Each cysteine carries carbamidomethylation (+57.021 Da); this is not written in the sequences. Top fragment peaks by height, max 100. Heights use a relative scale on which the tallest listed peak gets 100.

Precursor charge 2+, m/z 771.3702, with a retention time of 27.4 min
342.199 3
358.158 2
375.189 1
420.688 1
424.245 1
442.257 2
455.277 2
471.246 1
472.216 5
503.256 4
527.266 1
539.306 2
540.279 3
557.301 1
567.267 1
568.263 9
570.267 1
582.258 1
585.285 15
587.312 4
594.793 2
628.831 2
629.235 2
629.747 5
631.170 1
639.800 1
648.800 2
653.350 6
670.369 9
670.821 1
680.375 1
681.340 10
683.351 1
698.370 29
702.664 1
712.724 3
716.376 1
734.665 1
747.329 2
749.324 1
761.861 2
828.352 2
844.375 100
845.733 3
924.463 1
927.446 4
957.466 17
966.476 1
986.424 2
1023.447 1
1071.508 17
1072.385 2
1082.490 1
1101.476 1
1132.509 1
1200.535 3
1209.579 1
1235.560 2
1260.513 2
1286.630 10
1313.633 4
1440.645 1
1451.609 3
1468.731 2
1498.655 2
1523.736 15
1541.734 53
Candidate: IDLENLPEDQEAR - high, 99%
Mods: none
Theoretical neutral mass: 1540.7369 Da
Precursor error: -7.2 ppm
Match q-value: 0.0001
From protein: Arp2/3 complex 34 kDa subunit (PDIGIT_LOCUS4640, A0A9W4XNI5)
Residues: 175-187
Protein's organism: Periconia digitata
Measured neutral mass: 1540.726 Da
Peptide ends: one end was not made by the enzyme
Fragment ions:
ion	m/z
y(4)	503.256
y(6)	747.329
y(7)	844.375
y(8)	957.466
y(9)	1071.508
y(10)	1200.535
y(11)	1313.633
b(3)	342.199
b(4)	471.246
b(5)	585.285
b(6)	698.370
b(8)	924.463
y(11)-NH3++	648.800
b(5)-H2O	567.267
b(5)-NH3	568.263
b(6)-NH3	681.340
precursor	1541.734
int. DLE	358.158

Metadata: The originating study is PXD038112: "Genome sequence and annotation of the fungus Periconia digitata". The sample under study is from Periconia digitata. The sample: strain: Y3 (CNCM I-4278); material: mycelium. The proteins were cleaved with trypsin. The instrument in this experiment was timsTOF Pro.